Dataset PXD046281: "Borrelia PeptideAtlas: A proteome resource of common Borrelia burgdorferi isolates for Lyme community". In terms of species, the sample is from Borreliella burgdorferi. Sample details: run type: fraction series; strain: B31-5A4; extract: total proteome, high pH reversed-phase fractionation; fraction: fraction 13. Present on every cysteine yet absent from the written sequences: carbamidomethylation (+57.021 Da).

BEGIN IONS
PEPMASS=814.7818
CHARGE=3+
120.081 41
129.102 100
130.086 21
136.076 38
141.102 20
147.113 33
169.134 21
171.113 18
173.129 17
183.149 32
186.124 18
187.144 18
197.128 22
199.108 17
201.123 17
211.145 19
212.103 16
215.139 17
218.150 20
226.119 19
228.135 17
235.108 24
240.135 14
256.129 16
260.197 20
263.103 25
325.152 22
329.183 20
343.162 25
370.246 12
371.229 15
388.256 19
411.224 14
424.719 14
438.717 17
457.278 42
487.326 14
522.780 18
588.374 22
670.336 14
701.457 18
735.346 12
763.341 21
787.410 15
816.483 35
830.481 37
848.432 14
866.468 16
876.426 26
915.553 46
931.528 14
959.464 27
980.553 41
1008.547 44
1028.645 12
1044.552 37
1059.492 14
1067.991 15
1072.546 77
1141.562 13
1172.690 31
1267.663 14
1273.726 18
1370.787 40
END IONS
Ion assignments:
m/z 147.11: y1 +K
m/z 260.20: y2 +L
m/z 388.26: y3 +Q
m/z 487.33: y4 +V
m/z 588.37: y5 +T
m/z 701.46: y6 +L
m/z 816.48: y7 +D
m/z 915.55: y8 +V
m/z 1028.65: y9 +I
m/z 1172.69: y11 +GS
m/z 1370.79: y13 +PT
m/z 876.43: b8
m/z 438.72: b8 2+
m/z 1072.55: b10 +PV
m/z 129.10: y1-H2O
m/z 130.09: y1-NH3
m/z 370.25: y3-H2O
m/z 371.23: y3-NH3
m/z 1008.55: b10-CH4SO
m/z 201.12: a2
m/z 848.43: a8
m/z 1044.55: a10
m/z 256.13: int(PTG)
m/z 329.18: int(TVQ)
m/z 343.16: int(PTGS)
Candidate: LN[Deamidated]GTSM[Oxidation]RVPVPTGSIVDLTVQLK
How sure: firm
PTMs: deamidation on N2 and oxidation on M6
Calculated monoisotopic mass: 2441.3200 Da
Precursor mass error: +1.5 ppm
Matched intensity: 47%
Backbone bonds with an ion: 12 of 22
Precursor neutral mass: 2441.324 Da